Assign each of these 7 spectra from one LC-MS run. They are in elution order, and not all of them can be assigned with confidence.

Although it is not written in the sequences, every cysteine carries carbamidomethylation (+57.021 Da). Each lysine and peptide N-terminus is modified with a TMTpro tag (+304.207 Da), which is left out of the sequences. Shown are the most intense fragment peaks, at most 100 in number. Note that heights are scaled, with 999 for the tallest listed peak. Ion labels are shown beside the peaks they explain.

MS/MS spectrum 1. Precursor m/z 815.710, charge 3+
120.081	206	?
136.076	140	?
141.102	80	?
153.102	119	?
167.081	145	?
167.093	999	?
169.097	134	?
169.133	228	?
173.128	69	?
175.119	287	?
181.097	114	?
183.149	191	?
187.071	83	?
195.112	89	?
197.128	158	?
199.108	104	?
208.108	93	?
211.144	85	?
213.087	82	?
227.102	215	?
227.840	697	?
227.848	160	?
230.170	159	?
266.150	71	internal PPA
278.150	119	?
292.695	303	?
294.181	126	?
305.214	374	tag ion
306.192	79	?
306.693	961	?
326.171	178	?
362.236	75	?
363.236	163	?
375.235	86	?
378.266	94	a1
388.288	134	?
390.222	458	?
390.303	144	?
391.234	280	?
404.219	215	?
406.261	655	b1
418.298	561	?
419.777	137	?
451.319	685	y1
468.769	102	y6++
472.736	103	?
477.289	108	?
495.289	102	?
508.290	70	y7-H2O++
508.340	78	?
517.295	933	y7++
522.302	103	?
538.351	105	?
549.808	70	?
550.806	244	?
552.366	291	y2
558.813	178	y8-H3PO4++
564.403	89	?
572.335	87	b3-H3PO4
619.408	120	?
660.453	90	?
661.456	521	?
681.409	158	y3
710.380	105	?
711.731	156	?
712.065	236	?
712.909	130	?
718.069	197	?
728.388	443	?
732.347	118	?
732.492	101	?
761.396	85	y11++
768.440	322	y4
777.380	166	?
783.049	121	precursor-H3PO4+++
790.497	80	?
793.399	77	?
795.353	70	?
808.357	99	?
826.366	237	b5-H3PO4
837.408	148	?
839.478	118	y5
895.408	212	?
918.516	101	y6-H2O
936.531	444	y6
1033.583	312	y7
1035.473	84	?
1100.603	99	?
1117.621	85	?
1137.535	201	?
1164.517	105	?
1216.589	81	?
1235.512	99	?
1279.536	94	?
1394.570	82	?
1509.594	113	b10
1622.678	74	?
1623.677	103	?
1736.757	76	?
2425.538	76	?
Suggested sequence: TPS[+79.9663]SS[+79.9663]PPIT[+79.9663]PPASETK
Certainty: 50%
Next best: TPSS[+79.9663]S[+79.9663]PPIT[+79.9663]PPASETK, 40%; TPS[+79.9663]S[+79.9663]SPPIT[+79.9663]PPASETK, 10%
Too few site-determining ions to place the modification firmly.
From protein: Denticleless protein homolog (DTL, Q9NZJ0)
Location: 508-523

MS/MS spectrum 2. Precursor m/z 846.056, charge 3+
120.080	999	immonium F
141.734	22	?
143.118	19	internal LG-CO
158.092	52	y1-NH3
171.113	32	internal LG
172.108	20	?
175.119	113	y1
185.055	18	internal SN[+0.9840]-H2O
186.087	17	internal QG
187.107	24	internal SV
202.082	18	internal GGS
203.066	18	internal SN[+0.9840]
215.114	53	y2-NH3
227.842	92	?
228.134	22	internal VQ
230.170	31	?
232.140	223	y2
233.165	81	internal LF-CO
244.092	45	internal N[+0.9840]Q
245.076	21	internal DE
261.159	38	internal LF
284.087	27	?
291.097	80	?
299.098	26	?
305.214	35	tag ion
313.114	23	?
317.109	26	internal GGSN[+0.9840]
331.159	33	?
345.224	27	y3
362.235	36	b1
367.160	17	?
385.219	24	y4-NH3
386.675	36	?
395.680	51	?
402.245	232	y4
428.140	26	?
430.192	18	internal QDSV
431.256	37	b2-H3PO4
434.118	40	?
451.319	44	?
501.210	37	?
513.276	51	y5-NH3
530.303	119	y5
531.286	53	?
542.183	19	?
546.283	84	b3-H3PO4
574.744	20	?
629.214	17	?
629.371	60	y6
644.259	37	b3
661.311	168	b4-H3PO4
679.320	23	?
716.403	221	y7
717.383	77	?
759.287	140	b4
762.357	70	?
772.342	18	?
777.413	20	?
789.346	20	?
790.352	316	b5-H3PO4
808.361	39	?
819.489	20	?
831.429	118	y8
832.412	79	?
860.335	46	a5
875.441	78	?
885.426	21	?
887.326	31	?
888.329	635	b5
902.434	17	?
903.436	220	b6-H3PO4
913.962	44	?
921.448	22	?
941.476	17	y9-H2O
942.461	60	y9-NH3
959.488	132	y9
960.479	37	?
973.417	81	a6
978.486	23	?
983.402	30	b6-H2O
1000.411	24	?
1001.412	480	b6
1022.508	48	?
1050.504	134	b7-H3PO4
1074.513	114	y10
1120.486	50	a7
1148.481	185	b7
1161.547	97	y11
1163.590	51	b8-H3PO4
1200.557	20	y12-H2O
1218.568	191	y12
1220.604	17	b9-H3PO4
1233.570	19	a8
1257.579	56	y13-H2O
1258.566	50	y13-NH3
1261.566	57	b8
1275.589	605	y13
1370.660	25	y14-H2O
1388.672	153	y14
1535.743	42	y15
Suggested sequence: GS[+79.9663]DDELFLGGSN[+0.9840]QDSVQGLGR
Certainty: 90%
Bonds covered: 19 of 20
From protein: Hypermethylated in cancer 2 protein (HIC2, Q96JB3)
Location: 196-216

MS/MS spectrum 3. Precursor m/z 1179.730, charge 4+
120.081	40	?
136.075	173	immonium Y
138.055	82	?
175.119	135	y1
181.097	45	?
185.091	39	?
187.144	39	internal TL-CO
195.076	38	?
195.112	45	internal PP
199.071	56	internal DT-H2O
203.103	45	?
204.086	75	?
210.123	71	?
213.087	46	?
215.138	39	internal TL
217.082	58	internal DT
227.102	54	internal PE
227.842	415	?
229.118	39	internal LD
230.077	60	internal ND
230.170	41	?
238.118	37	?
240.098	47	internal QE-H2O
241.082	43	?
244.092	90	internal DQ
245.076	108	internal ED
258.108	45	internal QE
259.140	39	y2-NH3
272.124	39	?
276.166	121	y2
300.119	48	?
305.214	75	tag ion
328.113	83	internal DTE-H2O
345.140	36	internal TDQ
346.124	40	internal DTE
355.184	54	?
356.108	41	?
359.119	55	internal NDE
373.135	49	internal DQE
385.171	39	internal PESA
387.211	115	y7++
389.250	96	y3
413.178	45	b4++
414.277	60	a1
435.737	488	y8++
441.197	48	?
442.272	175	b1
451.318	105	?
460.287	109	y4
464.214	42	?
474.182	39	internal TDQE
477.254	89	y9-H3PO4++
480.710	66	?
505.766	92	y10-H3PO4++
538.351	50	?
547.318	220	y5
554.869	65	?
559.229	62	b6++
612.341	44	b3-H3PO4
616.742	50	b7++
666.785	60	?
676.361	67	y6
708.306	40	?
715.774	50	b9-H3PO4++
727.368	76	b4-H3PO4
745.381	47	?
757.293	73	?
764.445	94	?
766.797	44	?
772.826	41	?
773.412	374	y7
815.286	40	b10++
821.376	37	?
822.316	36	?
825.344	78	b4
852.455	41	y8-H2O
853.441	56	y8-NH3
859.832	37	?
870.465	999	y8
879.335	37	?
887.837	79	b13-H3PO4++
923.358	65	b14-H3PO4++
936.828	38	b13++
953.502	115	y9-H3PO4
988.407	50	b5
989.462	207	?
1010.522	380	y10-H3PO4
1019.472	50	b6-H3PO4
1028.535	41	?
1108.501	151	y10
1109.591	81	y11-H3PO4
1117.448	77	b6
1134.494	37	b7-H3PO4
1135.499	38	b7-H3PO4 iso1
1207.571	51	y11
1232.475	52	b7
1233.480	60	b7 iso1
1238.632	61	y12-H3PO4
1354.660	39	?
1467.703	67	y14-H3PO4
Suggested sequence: HTS[+79.9663]DYEDT[+79.9663]DTEGGAYTDQELDETLNDEVGT[+79.9663]PPESAITR
Certainty: 60%
Next best: HT[+79.9663]SDYEDT[+79.9663]DTEGGAYTDQELDETLNDEVGT[+79.9663]PPESAITR, 35%
Too few site-determining ions to place the modification firmly.
From protein: Tight junction protein 1 (TJP1, Q07157)
Location: 839-876

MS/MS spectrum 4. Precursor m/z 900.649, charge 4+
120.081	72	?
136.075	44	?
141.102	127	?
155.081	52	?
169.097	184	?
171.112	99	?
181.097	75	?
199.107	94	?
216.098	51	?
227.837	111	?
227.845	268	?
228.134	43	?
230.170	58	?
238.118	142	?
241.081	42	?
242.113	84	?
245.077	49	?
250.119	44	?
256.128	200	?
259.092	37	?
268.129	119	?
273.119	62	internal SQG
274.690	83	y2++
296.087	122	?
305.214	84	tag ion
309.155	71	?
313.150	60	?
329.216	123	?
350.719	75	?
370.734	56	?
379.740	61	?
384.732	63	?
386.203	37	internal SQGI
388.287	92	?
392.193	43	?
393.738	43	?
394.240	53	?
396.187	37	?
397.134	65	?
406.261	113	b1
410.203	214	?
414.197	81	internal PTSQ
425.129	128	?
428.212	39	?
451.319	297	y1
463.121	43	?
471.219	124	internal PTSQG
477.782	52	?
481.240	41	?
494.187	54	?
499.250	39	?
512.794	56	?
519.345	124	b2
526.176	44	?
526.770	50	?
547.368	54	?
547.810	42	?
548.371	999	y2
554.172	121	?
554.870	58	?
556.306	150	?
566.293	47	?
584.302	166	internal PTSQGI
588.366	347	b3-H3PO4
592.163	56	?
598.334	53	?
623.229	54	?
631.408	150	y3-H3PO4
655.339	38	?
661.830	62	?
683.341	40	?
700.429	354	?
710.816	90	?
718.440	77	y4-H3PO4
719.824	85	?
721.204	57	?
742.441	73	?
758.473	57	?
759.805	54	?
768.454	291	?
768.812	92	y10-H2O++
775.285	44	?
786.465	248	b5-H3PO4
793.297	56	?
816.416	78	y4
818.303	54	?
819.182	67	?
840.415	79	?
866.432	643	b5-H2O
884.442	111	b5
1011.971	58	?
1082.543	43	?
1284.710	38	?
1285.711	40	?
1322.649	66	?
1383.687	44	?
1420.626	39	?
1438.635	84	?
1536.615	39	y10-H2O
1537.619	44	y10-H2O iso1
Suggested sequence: TLS[+79.9663]PTPAS[+79.9663]ATAPTSQGIPTS[+79.9663]DEEST[+79.9663]PK
Certainty: 20%
Next best: TLS[+79.9663]PTPASAT[+79.9663]APTSQGIPTS[+79.9663]DEEST[+79.9663]PK, 15%; TLS[+79.9663]PTPAS[+79.9663]ATAPTSQGIPT[+79.9663]SDEEST[+79.9663]PK, 10%; TLS[+79.9663]PTPAS[+79.9663]ATAPTS[+79.9663]QGIPTSDEEST[+79.9663]PK, 10%
Too few site-determining ions to place the modification firmly.

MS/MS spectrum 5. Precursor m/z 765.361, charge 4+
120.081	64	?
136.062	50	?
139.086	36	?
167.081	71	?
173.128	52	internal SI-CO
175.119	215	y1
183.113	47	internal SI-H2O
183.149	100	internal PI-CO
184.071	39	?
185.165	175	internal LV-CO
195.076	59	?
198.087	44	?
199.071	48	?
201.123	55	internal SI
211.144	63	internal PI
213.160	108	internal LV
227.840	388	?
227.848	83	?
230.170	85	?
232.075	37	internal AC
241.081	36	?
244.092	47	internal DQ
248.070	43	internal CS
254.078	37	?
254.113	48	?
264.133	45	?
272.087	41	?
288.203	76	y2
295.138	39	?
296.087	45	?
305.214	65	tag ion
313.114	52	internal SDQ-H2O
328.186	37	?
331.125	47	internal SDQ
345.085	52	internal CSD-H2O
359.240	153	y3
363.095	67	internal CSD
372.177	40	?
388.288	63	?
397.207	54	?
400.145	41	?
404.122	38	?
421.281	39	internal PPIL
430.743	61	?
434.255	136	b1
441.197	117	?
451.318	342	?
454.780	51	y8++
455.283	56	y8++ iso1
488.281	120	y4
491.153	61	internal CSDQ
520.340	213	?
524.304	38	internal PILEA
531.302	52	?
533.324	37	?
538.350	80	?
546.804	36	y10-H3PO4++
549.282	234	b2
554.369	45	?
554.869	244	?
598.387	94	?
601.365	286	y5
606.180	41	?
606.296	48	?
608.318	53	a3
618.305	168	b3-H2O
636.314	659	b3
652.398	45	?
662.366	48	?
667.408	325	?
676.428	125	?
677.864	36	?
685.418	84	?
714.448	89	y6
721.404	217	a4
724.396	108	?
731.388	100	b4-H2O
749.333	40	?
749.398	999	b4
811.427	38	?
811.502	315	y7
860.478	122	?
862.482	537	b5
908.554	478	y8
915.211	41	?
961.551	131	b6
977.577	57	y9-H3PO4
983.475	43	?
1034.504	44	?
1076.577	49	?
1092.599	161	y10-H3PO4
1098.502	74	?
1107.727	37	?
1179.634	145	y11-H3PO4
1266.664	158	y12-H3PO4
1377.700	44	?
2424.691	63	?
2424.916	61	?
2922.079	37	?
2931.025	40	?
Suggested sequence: EDSILVNGACSDQSSDS[+79.9663]PPILEAIR selected as M+1
Certainty: 90%
Bonds covered: 14 of 24
From protein: DNA (cytosine-5)-methyltransferase 3B (DNMT3B, Q9UBC3)
Location: 18-42

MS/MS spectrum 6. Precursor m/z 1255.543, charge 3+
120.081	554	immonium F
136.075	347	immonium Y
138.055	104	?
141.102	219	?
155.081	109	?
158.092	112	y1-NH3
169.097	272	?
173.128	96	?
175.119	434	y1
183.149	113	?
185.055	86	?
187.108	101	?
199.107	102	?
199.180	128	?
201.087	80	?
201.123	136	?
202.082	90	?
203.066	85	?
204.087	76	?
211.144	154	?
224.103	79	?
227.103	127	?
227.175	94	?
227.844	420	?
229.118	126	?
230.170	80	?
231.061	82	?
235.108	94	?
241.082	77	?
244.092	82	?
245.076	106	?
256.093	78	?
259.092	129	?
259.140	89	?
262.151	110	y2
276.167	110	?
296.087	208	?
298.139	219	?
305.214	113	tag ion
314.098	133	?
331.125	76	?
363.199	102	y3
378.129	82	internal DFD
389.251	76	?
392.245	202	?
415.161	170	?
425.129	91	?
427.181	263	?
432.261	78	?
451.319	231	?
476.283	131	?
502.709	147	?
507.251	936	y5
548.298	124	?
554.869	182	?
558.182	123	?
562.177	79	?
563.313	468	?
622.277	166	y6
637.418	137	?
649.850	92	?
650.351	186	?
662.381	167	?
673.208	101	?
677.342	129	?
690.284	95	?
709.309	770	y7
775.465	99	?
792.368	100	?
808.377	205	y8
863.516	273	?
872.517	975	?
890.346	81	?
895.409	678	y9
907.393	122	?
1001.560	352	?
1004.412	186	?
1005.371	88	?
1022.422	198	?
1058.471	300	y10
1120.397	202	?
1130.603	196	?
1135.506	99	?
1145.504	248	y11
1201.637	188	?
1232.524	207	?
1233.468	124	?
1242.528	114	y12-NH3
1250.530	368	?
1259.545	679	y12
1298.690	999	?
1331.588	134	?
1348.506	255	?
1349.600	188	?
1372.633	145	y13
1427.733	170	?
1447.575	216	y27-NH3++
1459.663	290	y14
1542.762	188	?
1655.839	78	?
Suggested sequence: RSSSEDDDLDVESDFDDASINSYSVSDGSTSR selected as M+3
Certainty: 90%
Bonds covered: 13 of 31
From protein: Chromodomain-helicase-DNA-binding protein 4 (CHD4, Q14839)
Location: 307-338

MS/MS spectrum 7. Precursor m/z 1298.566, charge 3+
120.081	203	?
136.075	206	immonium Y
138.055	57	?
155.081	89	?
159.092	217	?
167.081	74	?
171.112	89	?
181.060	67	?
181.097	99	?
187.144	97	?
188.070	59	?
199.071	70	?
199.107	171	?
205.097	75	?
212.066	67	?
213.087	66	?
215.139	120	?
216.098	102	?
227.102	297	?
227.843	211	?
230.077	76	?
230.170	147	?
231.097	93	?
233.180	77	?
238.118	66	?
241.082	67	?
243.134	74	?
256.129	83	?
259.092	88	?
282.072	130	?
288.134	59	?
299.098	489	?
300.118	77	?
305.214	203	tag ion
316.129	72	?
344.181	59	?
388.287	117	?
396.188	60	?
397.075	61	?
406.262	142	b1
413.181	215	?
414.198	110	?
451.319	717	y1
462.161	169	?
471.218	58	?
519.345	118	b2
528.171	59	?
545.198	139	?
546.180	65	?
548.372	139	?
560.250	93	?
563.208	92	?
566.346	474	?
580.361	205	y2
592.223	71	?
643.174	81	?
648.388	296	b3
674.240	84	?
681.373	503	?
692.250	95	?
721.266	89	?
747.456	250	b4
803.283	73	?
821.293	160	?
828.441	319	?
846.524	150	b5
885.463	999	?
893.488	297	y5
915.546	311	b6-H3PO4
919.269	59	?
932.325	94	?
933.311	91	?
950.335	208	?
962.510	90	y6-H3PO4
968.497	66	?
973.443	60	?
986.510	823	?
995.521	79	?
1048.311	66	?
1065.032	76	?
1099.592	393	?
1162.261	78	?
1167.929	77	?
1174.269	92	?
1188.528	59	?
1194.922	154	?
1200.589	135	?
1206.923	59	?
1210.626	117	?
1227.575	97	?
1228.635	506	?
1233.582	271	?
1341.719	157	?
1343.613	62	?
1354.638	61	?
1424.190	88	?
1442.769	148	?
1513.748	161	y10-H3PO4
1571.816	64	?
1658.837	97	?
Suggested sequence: TLEVVS[+79.9663]PS[+79.9663]QSVTGSAGHT[+79.9663]PYYQS[+79.9663]PTDEK
Certainty: 30%
Next best: TLEVVS[+79.9663]PSQS[+79.9663]VTGSAGHT[+79.9663]PYYQS[+79.9663]PTDEK, 25%; TLEVVS[+79.9663]PS[+79.9663]QS[+79.9663]VTGSAGHTPYYQS[+79.9663]PTDEK, 10%; TLEVVS[+79.9663]PS[+79.9663]QSVTGS[+79.9663]AGHTPYYQS[+79.9663]PTDEK, 5%
Too few site-determining ions to place the modification firmly.

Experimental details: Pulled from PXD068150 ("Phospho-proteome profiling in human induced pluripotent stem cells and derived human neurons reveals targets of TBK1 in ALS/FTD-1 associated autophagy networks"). The material is from Homo sapiens. Sample details: method: TMTpro 18-plex, Orbitrap HCD MS2. The enzyme used for digestion was trypsin. Fragmentation technique: HCD.